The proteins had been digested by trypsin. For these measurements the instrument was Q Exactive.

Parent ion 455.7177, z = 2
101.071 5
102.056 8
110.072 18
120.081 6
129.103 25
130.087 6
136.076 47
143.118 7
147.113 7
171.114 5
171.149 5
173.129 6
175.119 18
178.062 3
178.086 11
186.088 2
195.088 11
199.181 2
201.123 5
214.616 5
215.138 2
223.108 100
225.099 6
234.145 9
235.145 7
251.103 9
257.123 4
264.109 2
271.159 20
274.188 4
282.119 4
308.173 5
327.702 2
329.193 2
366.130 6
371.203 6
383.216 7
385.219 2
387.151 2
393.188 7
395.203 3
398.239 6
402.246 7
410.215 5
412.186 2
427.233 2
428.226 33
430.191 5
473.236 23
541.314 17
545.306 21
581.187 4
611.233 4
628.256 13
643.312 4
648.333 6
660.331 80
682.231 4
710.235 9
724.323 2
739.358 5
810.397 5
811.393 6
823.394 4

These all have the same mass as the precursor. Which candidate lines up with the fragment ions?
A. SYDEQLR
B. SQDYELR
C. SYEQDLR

Choice A, SYDEQLR. Per candidate, the matched b and y ions number 6 for A, 2 for B and 4 for C.

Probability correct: 90%
What each peak is: a2+ = 223.108, y5+ = 660.331, imm(Y) = 136.076, y4+ = 545.306, y1+ = 175.119, b2+ = 251.103, imm(E) = 102.056, b3+ = 366.130, imm(Q) = 101.071, y6+ = 823.394